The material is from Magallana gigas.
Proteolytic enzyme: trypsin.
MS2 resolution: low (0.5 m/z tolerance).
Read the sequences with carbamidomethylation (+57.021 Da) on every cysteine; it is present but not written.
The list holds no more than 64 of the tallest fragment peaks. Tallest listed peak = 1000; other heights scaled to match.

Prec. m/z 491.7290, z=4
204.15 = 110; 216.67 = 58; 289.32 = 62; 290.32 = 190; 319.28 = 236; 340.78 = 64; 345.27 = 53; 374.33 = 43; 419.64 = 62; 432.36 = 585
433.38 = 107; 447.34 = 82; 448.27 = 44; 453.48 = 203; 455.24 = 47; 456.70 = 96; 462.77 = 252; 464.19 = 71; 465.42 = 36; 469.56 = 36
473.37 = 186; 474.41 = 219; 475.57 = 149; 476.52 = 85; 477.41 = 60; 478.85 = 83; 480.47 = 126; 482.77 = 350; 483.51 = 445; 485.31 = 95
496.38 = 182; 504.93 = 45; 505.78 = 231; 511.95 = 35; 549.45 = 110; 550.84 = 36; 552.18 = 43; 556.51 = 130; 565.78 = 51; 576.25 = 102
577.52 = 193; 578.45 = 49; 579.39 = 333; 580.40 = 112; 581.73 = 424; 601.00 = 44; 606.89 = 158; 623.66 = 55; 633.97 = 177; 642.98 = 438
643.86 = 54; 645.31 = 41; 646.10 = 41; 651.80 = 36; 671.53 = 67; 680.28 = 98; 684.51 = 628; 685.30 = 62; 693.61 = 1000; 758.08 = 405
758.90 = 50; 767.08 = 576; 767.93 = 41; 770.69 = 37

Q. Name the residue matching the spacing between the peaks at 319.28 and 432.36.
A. Gap 113.08: leucine or isoleucine (L/I), residue mass 113.08.

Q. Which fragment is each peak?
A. 204.15 = y2+; 319.28 = y3+; 432.36 = y4+; 579.39 = y5+; 290.32 = y5++; 680.28 = y6+; 577.52 = b9++; 642.98 = b10++; 693.61 = b11++; 462.77 = b11+++; 767.08 = b12++; 549.45 = b13+++; 633.97 = b10-H2O++; 684.51 = b11-H2O++; 758.08 = b12-H2O++; 606.89 = b15+++ or y15-H2O+++; 433.38 = y4+ M+1; 580.40 = y5+ M+1

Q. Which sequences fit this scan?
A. KYDDMYHLSMTFIDGK
Chance of being right: 99%

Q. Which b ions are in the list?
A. b9, b10, b11, b12 and b13.